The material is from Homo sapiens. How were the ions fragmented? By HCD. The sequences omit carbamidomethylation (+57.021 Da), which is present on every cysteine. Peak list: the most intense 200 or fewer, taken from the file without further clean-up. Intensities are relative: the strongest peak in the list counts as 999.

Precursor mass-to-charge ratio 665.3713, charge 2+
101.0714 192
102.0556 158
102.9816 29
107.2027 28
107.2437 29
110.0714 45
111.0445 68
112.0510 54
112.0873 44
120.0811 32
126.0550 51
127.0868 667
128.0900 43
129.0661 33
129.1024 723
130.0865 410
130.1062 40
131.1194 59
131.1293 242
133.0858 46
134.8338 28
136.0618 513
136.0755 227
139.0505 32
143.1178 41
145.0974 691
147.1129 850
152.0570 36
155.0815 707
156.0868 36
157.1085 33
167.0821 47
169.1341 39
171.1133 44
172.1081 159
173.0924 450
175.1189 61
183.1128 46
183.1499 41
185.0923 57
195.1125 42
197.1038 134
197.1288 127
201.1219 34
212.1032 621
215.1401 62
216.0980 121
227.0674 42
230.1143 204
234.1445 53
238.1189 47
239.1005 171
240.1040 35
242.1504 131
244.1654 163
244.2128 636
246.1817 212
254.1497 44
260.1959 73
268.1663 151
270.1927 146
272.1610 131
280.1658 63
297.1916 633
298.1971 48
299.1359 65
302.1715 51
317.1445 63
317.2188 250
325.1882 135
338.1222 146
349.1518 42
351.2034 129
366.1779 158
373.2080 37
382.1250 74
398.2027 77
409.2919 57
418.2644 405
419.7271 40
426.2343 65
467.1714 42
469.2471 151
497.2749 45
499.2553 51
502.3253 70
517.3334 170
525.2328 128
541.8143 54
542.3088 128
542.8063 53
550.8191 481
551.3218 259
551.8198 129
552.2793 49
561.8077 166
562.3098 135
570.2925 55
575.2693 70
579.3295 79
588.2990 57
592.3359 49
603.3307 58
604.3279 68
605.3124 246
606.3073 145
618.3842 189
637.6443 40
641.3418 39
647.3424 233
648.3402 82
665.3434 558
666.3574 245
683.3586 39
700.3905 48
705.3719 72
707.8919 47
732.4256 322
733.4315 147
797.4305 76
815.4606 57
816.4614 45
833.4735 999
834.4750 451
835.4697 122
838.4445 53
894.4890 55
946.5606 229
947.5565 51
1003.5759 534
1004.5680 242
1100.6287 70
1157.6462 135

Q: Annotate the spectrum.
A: [(833.4735, "y8"), (147.1129, "y1"), (129.1024, "y1-H2O"), (155.0815, "b2-H2O"), (145.0974, "a2"), (212.1032, "b3-H2O"), (1003.5759, "y10"), (550.8191, "y11²⁺"), (834.4750, "y8 13C"), (173.0924, "b2"), (130.0865, "y1-NH3"), (418.2644, "y4"), (732.4256, "y7"), (551.3218, "y11²⁺ 13C"), (317.2188, "y3"), (946.5606, "y9"), (246.1817, "y2"), (230.1143, "b3"), (101.0714, "internal-AG-CO"), (618.3842, "y6"), (517.3334, "y5"), (366.1779, "b5-H2O"), (268.1663, "internal-PGL"), (733.4315, "y7 13C"), (325.1882, "internal-GPGL"), (1157.6462, "y12"), (272.1610, "internal-GLT"), (551.8198, "y11²⁺ 13C2"), (542.3088, "y11-NH3²⁺"), (197.1288, "internal-LT-H2O"), (216.0980, "internal-TN"), (579.3295, "y12²⁺"), (1100.6287, "y11"), (299.1359, "internal-TNT-H2O"), (317.1445, "internal-TNT"), (215.1401, "internal-LT"), (815.4606, "y8-H2O"), (541.8143, "y11-H2O²⁺"), (542.8063, "y11-NH3²⁺ 13C"), (947.5565, "y9 13C"), (302.1715, "internal-TVT"), (183.1128, "internal-TV-H2O"), (497.2749, "b6"), (816.4614, "y8-H2O 13C"), (171.1133, "internal-GL"), (254.1497, "internal-GLT-H2O"), (143.1178, "internal-GL-CO"), (130.1062, "y1-H2O 13C"), (373.2080, "internal-TVTA"), (156.0868, "b2-H2O 13C"), (201.1219, "internal-TV"), (129.0661, "internal-AG")]

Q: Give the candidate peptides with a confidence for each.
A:
1. TAGPGLTNTVTAVK: near certain, 99%

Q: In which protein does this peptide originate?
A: 2-hydroxyacyl-CoA lyase 2 (ILVBL, A1L0T0), residues 121 to 134.

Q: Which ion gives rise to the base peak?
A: You are looking at y8 at m/z 833.4735, which corresponds to the last 8 residues (TNTVTAVK), charge 1+.

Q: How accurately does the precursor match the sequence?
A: Theoretical m/z = 665.3723, thus error = -1.5 ppm.